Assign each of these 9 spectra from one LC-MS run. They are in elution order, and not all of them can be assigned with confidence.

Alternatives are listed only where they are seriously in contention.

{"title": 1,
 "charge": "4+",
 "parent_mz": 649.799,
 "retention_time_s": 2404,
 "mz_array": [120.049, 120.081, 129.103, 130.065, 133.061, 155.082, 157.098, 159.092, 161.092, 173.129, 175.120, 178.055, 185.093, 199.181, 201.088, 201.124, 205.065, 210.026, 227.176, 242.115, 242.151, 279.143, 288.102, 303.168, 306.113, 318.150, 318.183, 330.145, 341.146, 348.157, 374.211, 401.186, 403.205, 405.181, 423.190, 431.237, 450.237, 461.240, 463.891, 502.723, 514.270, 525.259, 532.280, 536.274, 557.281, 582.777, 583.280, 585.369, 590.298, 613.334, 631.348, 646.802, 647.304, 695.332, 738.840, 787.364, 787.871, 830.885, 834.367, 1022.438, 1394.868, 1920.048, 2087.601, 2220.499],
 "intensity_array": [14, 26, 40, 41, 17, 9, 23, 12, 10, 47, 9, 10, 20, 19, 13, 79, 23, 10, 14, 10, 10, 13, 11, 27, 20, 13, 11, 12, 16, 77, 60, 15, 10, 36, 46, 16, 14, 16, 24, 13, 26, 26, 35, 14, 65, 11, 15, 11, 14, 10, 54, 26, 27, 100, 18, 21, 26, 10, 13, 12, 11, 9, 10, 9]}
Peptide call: TSEKDSWTSPSPGADGGYSKPGGGGGR selected as M+1
How sure: 90%
Close rivals: -
Assigned peaks:
m/z 695.332: y16++
m/z 557.281: y7
m/z 647.304: y15++ M+1
m/z 525.259: y12++
m/z 787.871: y18++ M+1
m/z 646.802: y15++
m/z 463.891: y16+++
m/z 787.364: y18++
m/z 738.840: y17++
m/z 341.146: internal-PGAD
m/z 583.280: y13++ M+1
m/z 834.367: b7
m/z 279.143: y7++
m/z 502.723: b9-H2O++
m/z 1022.438: b9
m/z 159.092: imm W
m/z 582.777: y13++
m/z 403.205: y5
m/z 830.885: y19++
m/z 242.115: internal-SPG
m/z 161.092: a2
m/z 175.120: y1

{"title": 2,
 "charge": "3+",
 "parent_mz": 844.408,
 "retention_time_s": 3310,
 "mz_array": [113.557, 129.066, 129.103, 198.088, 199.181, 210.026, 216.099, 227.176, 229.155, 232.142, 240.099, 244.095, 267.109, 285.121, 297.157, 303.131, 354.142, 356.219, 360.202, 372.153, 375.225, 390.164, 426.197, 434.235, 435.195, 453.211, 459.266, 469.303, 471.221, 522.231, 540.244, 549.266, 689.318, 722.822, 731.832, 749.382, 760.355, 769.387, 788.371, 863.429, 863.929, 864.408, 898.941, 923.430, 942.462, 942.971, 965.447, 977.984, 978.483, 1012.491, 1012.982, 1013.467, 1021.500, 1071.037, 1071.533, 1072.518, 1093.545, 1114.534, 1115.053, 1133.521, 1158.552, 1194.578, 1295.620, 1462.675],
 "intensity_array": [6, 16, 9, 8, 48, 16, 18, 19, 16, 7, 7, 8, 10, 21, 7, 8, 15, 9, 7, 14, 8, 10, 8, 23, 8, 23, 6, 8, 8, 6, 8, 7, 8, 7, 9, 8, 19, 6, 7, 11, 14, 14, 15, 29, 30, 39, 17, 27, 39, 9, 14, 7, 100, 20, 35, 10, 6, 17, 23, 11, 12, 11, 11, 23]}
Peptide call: AGSSSVSASASTLETTKTDVTDSTAR selected as M+1
How sure: 99%
Close rivals: -
Assigned peaks:
m/z 1021.500: y20++
m/z 942.971: y18++ M+1
m/z 978.483: y19++ M+1
m/z 1071.533: y21++ M+1
m/z 942.462: y18++
m/z 977.984: y19++
m/z 434.235: y4
m/z 285.121: b4-H2O
m/z 1071.037: y21++
m/z 216.099: b3
m/z 1114.534: y22++
m/z 965.447: y9
m/z 129.066: b2
m/z 898.941: y17++
m/z 372.153: b5-H2O
m/z 863.929: y16++ M+1
m/z 864.408: y8
m/z 1012.982: y20-NH3++
m/z 1295.620: y12
m/z 1194.578: y11
m/z 863.429: y16++
m/z 390.164: b5
m/z 1012.491: y20-H2O++
m/z 749.382: y7
m/z 303.131: b4
m/z 198.088: b3-H2O
m/z 471.221: b6-H2O
m/z 549.266: y5
m/z 769.387: y14++
m/z 1093.545: y10

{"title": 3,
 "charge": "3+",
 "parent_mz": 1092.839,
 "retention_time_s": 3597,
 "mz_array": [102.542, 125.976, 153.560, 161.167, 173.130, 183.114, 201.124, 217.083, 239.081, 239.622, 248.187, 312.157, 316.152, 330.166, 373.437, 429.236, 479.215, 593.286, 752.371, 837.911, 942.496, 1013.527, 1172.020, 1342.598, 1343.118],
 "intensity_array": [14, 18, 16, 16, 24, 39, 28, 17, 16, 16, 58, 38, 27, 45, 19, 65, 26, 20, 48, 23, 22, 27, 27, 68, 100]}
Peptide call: LSEVYPSASSTSYNDATPYNDAPSKSPSPSR selected as M+1
How sure: 50%
Close rivals: -
Assigned peaks:
m/z 1342.598: y26++
m/z 429.236: b4
m/z 330.166: b3
m/z 183.114: b2-H2O
m/z 312.157: b3-H2O
m/z 201.124: b2
m/z 316.152: internal-SEV
m/z 1013.527: y10
m/z 479.215: internal-SEVY
m/z 173.130: a2
m/z 837.911: y16++
m/z 942.496: y9
m/z 217.083: internal-SE

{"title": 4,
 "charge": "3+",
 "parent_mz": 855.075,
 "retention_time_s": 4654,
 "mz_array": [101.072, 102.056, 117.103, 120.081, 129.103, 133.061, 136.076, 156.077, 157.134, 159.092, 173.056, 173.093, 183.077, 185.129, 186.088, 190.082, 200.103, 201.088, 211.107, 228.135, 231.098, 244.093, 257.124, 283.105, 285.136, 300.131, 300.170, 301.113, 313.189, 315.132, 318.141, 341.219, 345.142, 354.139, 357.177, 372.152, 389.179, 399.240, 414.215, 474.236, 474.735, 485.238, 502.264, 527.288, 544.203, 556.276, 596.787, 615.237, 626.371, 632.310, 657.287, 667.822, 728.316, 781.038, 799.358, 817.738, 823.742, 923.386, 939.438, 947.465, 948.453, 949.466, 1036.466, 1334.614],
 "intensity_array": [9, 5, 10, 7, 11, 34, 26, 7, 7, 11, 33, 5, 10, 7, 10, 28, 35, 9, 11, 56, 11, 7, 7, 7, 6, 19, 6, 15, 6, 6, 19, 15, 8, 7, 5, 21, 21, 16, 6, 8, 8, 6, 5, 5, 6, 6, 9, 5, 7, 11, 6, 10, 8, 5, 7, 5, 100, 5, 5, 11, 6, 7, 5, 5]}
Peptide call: VQLADKYMNEAALGDANADAIAQGN
How sure: 99%
Close rivals: -
Assigned peaks:
m/z 228.135: b2
m/z 200.103: internal-AQ
m/z 133.061: y1
m/z 173.056: y2-NH3
m/z 190.082: y2
m/z 136.076: imm Y
m/z 372.152: y4-NH3
m/z 389.179: y4
m/z 300.131: y3-H2O
m/z 318.141: y3
m/z 341.219: b3
m/z 301.113: y3-NH3
m/z 211.107: b2-NH3
m/z 632.310: b11++
m/z 186.088: internal-AN
m/z 183.077: internal-EA-H2O
m/z 667.822: b12++
m/z 201.088: internal-EA
m/z 596.787: b10++
m/z 101.072: imm Q
m/z 257.124: internal-ANA
m/z 244.093: internal-NE
m/z 157.134: internal-LA-CO
m/z 185.129: internal-LA
m/z 556.276: y6-NH3
m/z 315.132: internal-NEA
m/z 313.189: internal-QLA
m/z 485.238: y5-NH3
m/z 173.093: internal-EA-CO
m/z 502.264: y5
m/z 527.288: b5
m/z 357.177: internal-ALGD
m/z 102.056: imm E

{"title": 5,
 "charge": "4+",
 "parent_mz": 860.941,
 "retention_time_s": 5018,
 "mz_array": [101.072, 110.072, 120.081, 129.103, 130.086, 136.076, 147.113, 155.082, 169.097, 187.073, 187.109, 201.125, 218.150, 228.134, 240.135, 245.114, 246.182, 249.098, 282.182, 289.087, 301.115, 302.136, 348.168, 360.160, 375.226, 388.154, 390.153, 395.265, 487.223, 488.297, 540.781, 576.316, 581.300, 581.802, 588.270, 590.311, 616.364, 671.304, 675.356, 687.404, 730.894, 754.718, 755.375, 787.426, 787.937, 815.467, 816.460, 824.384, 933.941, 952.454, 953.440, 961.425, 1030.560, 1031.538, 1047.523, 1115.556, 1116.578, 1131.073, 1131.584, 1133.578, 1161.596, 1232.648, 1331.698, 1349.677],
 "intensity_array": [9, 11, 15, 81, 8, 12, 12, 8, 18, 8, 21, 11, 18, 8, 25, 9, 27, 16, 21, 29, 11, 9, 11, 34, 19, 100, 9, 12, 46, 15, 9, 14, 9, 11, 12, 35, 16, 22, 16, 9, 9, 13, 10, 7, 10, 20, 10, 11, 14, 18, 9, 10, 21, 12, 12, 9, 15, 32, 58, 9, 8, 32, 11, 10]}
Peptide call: GENVHSSIQKVPALILDC(cam)EPSIDFSKDIEAK selected as M+1
How sure: 90%
Close rivals: -
Assigned peaks:
m/z 129.103: y1-H2O
m/z 1131.584: y20++ M+1
m/z 590.311: b11++
m/z 1131.073: y20++
m/z 282.182: internal-PAL
m/z 218.150: y2
m/z 952.454: b9
m/z 675.356: y12++
m/z 120.081: imm F
m/z 933.941: y16++
m/z 147.113: y1
m/z 395.265: internal-PALI
m/z 824.384: b8
m/z 1331.698: y12-H2O
m/z 581.802: b11-NH3++
m/z 301.115: b3
m/z 201.125: y2-NH3
m/z 110.072: imm H
m/z 1349.677: y12
m/z 581.300: b11-H2O++
m/z 730.894: b14++
m/z 101.072: imm Q
m/z 540.781: b10++
m/z 187.073: b2
m/z 1161.596: b11-H2O
m/z 130.086: y1-NH3
m/z 787.426: b15++

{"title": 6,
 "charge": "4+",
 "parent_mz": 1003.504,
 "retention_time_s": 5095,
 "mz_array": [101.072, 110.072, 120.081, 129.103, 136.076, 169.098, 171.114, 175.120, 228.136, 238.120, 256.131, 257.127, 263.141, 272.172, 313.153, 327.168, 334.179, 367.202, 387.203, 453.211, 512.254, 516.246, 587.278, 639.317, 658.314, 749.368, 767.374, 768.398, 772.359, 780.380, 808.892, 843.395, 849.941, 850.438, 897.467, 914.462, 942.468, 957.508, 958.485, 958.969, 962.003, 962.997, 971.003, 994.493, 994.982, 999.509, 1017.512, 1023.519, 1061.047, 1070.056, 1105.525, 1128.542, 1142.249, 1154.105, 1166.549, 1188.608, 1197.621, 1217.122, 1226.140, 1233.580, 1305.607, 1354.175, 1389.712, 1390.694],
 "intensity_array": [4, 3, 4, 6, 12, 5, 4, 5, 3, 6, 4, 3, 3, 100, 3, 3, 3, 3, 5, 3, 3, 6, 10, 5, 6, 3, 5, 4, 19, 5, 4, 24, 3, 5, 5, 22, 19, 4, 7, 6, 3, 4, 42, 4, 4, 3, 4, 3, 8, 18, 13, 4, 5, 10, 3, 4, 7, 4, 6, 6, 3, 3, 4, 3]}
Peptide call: KLTGSQALELDLEHYEIPTPASGPTGAQYVANAAEDPR selected as M+1
How sure: 99%
Close rivals: -
Assigned peaks:
m/z 272.172: y2
m/z 971.003: b17++
m/z 843.395: y8
m/z 914.462: b16++
m/z 772.359: y7
m/z 942.468: y9
m/z 1070.056: b19++
m/z 1105.525: y10
m/z 136.076: imm Y
m/z 587.278: y5
m/z 1154.105: b21++
m/z 1061.047: b19-H2O++
m/z 1197.621: b22++
m/z 658.314: y6
m/z 1226.140: b23++
m/z 1233.580: y11
m/z 238.120: internal-PAS-H2O
m/z 516.246: y4
m/z 850.438: b15++ M+1
m/z 169.098: internal-PA
m/z 387.203: y3
m/z 175.120: y1
m/z 780.380: y15++
m/z 171.114: internal-VA
m/z 768.398: b14++
m/z 256.131: internal-PAS
m/z 101.072: imm Q
m/z 1188.608: b22-H2O++
m/z 1217.122: b23-H2O++
m/z 808.892: y16++
m/z 257.127: internal-GAQ
m/z 849.941: b15++
m/z 1023.519: b29+++
m/z 263.141: internal-YV
m/z 313.153: internal-PASG
m/z 334.179: internal-YVA
m/z 110.072: imm H
m/z 327.168: internal-PTGA
m/z 367.202: internal-PTPA
m/z 962.003: b17-H2O++

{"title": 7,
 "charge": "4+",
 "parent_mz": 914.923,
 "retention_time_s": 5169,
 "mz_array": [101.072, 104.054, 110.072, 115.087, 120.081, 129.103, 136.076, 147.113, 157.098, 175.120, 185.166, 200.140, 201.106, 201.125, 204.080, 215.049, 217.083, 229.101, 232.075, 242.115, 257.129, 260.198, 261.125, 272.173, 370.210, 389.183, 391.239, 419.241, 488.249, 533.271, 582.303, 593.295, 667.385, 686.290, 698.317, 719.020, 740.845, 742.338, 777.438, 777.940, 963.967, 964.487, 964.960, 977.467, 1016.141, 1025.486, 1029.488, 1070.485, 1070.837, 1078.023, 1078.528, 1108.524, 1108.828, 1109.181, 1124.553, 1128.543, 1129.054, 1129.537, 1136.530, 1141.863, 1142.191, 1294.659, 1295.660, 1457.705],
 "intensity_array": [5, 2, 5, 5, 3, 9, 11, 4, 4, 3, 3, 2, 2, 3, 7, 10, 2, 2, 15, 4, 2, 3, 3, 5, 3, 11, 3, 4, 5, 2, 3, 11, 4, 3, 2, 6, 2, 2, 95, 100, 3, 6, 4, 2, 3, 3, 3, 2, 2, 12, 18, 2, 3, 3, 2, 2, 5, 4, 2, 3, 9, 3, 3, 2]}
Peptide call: AC(cam)TDYDTSEKDITPMGGFAHYGIVNEDYLMIK selected as M+2
How sure: 90%
Close rivals: -
Assigned peaks:
m/z 1078.528: y19++ M+1
m/z 232.075: b2
m/z 1078.023: y19++
m/z 136.076: imm Y
m/z 129.103: y1-H2O
m/z 1142.191: y30+++ M+1
m/z 204.080: a2
m/z 719.020: y19+++
m/z 110.072: imm H
m/z 1129.054: y20++ M+1
m/z 667.385: y5
m/z 147.113: y1
m/z 1141.863: y30+++
m/z 1029.488: y18++
m/z 260.198: y2
m/z 963.967: y17++
m/z 120.081: imm F
m/z 391.239: y3
m/z 1295.660: y11 M+1
m/z 1294.659: y11
m/z 1025.486: y8
m/z 104.054: imm M
m/z 1128.543: y20++
m/z 1124.553: y9

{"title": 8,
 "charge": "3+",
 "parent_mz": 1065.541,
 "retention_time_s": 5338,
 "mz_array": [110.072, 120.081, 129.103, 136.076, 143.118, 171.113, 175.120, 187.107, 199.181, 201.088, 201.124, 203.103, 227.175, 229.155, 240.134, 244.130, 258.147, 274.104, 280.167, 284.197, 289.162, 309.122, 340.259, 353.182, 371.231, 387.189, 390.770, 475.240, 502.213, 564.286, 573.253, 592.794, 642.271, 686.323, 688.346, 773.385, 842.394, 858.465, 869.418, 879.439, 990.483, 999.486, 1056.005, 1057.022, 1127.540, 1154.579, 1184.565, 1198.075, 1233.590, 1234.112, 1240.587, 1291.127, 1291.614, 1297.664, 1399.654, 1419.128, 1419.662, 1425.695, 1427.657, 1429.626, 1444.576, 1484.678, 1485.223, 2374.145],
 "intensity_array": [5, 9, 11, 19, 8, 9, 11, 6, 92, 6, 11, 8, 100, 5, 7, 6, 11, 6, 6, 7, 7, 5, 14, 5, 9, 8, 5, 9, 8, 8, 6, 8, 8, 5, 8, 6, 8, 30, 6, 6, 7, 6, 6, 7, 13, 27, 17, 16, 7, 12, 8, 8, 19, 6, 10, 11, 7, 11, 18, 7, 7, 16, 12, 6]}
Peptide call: LIIGSEDASPVDSFHTVQLGPGDGLNVWNR selected as M+1
How sure: 98%
Close rivals: -
Assigned peaks:
m/z 227.175: b2
m/z 199.181: a2
m/z 858.465: y7
m/z 1154.579: y21++
m/z 1427.657: y27++
m/z 1184.565: y11
m/z 1198.075: y22++
m/z 340.259: b3
m/z 1127.540: y10
m/z 175.120: y1
m/z 201.124: internal-TV
m/z 1425.695: y13
m/z 371.231: internal-IIGS
m/z 120.081: imm F
m/z 475.240: y3
m/z 171.113: internal-IG
m/z 688.346: y5
m/z 1291.127: y24++
m/z 387.189: internal-IGSE
m/z 592.794: y11++
m/z 143.118: internal-IG-CO
m/z 564.286: y10++
m/z 1233.590: y23++
m/z 284.197: internal-IIG
m/z 990.483: y18-NH3++
m/z 289.162: y2
m/z 1297.664: y12
m/z 274.104: internal-GSE
m/z 110.072: imm H

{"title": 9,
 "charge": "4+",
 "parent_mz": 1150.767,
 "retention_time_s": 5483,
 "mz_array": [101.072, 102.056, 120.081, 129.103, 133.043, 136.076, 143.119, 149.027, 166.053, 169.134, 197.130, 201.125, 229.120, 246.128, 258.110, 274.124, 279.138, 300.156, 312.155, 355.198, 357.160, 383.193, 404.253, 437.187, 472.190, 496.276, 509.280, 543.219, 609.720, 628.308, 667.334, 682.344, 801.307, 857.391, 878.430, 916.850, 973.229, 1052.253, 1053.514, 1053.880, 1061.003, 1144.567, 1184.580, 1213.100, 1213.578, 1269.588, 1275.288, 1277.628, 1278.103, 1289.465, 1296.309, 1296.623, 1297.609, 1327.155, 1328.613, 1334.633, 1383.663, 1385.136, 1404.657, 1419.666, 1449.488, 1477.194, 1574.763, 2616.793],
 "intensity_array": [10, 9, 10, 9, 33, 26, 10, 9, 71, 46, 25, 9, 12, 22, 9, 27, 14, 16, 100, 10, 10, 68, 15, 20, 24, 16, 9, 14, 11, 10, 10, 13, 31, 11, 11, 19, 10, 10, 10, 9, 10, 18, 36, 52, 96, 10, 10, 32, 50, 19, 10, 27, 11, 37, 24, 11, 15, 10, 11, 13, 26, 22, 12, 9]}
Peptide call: C(cam)IYC(cam)GFC(cam)QEAC(cam)PVDAIVEGPNFEFVTETHEELLYDKEK selected as M+3
How sure: 90%
Close rivals: -
Assigned peaks:
m/z 312.155: internal-PVD
m/z 383.193: internal-PVDA
m/z 1213.100: y20++
m/z 1327.155: y22++
m/z 1184.580: y19++
m/z 133.043: a1
m/z 801.307: b6
m/z 274.124: b2
m/z 136.076: imm Y
m/z 1449.488: b11
m/z 472.190: internal-C(cam)PVD
m/z 246.128: a2
m/z 437.187: b3
m/z 1289.465: b10
m/z 496.276: internal-PVDAI
m/z 300.156: internal-DAI
m/z 404.253: y3
m/z 1383.663: y23++
m/z 682.344: y5
m/z 1574.763: y27++
m/z 120.081: imm F
m/z 357.160: internal-C(cam)PV
m/z 101.072: imm Q
m/z 129.103: y1-H2O
m/z 102.056: imm E

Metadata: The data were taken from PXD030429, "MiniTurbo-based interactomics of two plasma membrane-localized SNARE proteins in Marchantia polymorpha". Sample organism: Marchantia polymorpha. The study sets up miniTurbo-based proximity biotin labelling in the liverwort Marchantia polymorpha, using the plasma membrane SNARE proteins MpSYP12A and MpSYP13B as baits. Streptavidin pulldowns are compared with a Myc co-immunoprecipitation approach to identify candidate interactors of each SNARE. Enzyme used for proteolysis: trypsin. Mass spectrometer: Q Exactive. Fragmentation method: HCD.